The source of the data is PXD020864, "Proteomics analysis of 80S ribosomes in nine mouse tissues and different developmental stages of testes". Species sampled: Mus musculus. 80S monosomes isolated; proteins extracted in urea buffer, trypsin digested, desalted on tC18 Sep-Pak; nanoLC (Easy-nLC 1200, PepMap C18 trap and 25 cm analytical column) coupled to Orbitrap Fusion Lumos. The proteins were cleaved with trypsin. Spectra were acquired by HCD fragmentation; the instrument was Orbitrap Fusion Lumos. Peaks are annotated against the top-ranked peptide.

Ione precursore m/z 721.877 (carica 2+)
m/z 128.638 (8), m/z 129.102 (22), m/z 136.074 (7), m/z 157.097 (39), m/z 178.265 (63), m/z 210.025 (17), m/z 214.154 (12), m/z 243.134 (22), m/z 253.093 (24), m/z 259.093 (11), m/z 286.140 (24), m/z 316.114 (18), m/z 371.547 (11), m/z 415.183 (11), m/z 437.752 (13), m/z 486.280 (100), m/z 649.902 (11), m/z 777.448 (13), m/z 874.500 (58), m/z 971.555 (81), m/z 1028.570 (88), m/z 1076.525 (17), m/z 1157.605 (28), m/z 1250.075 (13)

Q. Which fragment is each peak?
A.
777.448 y7
874.500 y8
437.752 y8++
971.555 y9
486.280 y9++
1028.570 y10
1157.605 y11
157.097 b1
286.140 b2
415.183 b3
129.102 a1
259.093 internal-EE
316.114 internal-EEG

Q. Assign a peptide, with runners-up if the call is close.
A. (+43.01)-LEEGPPTSTVLTR, 90%

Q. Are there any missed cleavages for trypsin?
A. No missed sites.

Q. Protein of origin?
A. Pyruvate dehydrogenase E1 component subunit alpha, testis-specific form, mitochondrial (Pdha2, P35487), residues 47 to 59.